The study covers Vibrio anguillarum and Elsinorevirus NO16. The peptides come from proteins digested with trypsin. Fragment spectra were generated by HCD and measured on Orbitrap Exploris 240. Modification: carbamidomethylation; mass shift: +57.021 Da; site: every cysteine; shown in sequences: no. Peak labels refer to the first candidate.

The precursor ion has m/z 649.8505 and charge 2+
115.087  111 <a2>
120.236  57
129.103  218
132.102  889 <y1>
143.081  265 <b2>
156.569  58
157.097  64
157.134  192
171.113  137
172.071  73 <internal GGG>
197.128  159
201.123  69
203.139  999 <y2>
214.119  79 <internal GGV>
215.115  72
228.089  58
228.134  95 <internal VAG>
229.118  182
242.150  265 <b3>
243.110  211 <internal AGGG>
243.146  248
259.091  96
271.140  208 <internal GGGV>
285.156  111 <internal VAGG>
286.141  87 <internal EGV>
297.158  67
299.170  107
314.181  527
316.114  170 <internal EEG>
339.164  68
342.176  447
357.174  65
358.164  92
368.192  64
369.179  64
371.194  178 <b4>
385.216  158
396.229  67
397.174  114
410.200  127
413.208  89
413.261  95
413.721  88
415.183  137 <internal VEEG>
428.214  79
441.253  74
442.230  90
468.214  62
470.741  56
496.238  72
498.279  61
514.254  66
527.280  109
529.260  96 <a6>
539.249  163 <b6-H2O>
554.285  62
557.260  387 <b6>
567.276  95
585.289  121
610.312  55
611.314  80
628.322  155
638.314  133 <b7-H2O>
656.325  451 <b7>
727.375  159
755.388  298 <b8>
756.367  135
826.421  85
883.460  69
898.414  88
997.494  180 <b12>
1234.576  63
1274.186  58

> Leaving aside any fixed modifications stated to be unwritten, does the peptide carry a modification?
No, there is none to report.

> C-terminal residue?
The residue is leucine or isoleucine (L/I).

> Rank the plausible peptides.
* AAVEEGVVAGGGVAL (very strong)